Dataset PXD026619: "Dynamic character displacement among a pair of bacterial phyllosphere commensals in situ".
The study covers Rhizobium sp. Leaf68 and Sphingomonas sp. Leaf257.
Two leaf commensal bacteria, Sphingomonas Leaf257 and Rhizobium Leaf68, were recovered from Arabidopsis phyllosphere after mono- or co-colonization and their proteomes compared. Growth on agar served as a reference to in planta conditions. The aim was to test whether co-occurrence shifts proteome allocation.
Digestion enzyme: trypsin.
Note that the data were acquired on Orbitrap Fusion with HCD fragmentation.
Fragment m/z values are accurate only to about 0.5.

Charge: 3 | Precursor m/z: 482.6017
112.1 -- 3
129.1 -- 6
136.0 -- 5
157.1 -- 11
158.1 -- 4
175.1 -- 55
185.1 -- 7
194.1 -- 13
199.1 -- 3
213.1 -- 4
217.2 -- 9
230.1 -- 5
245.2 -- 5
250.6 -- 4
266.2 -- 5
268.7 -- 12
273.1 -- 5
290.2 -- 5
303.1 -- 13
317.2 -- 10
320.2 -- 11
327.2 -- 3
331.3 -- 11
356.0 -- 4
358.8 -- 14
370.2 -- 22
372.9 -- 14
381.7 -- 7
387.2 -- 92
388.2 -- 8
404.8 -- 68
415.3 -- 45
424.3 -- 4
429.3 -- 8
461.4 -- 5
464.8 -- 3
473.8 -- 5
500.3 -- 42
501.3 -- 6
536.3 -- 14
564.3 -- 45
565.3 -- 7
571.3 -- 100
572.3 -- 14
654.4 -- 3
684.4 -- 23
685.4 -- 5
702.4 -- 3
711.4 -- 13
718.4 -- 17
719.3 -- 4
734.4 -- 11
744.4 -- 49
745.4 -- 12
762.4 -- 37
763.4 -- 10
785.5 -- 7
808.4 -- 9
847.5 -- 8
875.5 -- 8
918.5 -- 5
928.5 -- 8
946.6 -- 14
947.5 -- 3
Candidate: YRPFPTIALPDR - 99%
Chemical formula: C68H104N18O17
Monoisotopic mass: 1444.7827 Da
Mass error: +0.4 ppm
Share of listed intensity explained: 70%
Backbone bonds with an ion: 9 of 11
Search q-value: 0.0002
Observed mass: 1444.783 Da
Stretches of unproven order: Y1-R2, P3-F4
Fragment ions: 157.1 [y1-H2O]; 175.1 [y1]; 194.1 [y3++]; 250.6 [y4++]; 273.1 [y2-NH3]; 290.2 [y2]; 303.1 [b2-NH3]; 320.2 [b2]; 331.3 [b5++]; 370.2 [y3-NH3]; 372.9 [b6-H2O++]; 381.7 [b6++]; 387.2 [y3]; 388.2 [y3 isotope]; 429.3 [b7-H2O++]; 464.8 [b8-H2O++]; 473.8 [b8++]; 500.3 [y4]; 501.3 [y4 isotope]; 536.3 [a4]; 564.3 [b4]; 565.3 [b4 isotope]; 571.3 [y5]; 572.3 [y5 isotope]; 684.4 [y6]; 685.4 [y6 isotope]; 744.4 [b6-H2O]; 745.4 [b6-H2O isotope]; 762.4 [b6]; 763.4 [b6 isotope]; 785.5 [y7]; 875.5 [b7]; 928.5 [b8-H2O]; 946.6 [b8]; 947.5 [b8 isotope]